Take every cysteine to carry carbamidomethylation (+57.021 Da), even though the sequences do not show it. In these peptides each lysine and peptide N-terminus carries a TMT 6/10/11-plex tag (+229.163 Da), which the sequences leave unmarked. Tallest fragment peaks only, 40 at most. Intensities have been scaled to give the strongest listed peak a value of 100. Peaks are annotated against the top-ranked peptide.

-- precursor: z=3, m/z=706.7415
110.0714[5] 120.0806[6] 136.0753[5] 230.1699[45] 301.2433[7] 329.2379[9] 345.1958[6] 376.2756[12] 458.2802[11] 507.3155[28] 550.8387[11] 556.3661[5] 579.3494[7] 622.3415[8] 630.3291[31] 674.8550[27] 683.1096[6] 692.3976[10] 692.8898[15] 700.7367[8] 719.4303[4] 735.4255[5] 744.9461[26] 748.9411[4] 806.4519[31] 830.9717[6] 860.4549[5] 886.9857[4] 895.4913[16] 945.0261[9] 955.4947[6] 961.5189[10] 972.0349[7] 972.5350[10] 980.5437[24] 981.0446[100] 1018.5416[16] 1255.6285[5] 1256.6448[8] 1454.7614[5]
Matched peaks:
230.1699,intact tag
806.4519,b11^2
630.3291,b4
507.3155,y2
744.9461,y9^2
895.4913,y12^2
1018.5416,y7
376.2756,y1
550.8387,b6^2
458.2802,b2
692.3976,b9^2
961.5189,y6
329.2379,b1
700.7367,p-H2O^3
622.3415,y3
301.2433,a1
579.3494,b7^2
830.9717,y11^2
735.4255,y4
748.9411,b10^2
886.9857,y12-NH3^2
Peptide: VEGDLKGPEIDMK
Confidence: high
Other candidates: none in contention
Precursor error: +0.8 ppm
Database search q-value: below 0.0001
Source protein: AHNAK nucleoprotein (AHNAK, A0ABI8ARF9)
Organism: Felis catus
Neutral mass: 2117.203 Da
Residues the ladder does not order: G3-D4, L5-K6, P8-E9

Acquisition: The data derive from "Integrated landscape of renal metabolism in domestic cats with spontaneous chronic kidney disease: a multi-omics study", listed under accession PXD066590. Taxon: Felis catus. Conditions of this sample: material: kidney medulla. The protease used was trypsin. Run on Orbitrap Fusion Lumos.